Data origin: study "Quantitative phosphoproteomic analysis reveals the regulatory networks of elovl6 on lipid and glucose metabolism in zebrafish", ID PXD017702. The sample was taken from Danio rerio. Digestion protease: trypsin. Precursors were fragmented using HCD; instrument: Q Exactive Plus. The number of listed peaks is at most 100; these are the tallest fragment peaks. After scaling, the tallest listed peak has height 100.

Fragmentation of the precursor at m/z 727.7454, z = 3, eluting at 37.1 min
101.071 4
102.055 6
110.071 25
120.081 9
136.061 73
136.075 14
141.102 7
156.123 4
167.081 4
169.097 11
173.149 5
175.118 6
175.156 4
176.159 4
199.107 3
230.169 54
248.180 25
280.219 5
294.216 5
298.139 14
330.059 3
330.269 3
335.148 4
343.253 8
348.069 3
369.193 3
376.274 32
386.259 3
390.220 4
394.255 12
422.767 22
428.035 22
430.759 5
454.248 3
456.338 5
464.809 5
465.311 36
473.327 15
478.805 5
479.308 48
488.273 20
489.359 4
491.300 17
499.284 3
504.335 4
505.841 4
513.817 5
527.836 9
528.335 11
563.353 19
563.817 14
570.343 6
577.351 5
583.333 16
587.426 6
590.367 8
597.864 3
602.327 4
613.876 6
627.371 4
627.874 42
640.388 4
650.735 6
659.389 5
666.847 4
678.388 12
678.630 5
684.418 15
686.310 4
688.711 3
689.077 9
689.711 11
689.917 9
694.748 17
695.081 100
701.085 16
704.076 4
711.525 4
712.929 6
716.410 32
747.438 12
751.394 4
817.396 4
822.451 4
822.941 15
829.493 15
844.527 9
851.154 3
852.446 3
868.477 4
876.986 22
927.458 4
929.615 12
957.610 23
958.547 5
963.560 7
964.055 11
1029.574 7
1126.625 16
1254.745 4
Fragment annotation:
y2 +K[+229.1629]D	491.300
y3 +V	590.367
b1 +[+229.1629]-K[+229.1629]	587.426
b1^2+	294.216
b3^2+ +AE	394.255
b4 +G	844.527
b4^2+	422.767
b5 +L	957.610
b5^2+	479.308
b6^2+ +P	527.836
b7^2+ +A	563.353
b8 +E	1254.745
b8^2+	627.874
b9^2+ +L	684.418
b10^2+ +G	712.929
y4-98	659.389
y5-98	716.410
y6-98	829.493
y8-98	1029.574
y9-98	1126.625
y9-98^2+	563.817
b11-98^2+	747.438
a5	929.615
prec-98^3+	695.081
internal PAE	298.139
E immonium	102.055
cleaved tag	230.169
b6^2+ iso1	528.335
Call: [+229.1629]-K[+229.1629]AEGLPAELGS[+79.9663]VK[+229.1629]D
Conf.: 0.99
Mods: a TMT 6/10/11-plex tag on the N-terminus, a TMT 6/10/11-plex tag on K1, phosphorylation on S11 and a TMT 6/10/11-plex tag on K13; Elemental formula: C85[13C]12H165N19[15N]3O31P; Precursor mass error: +3.7 ppm; Matched intensity: 46%; Backbone bonds with an ion: 11 of 13; Protein's organism: Danio rerio; Precursor neutral mass: 2180.214 Da; Order not shown by the fragments: A2-E3, K13-D14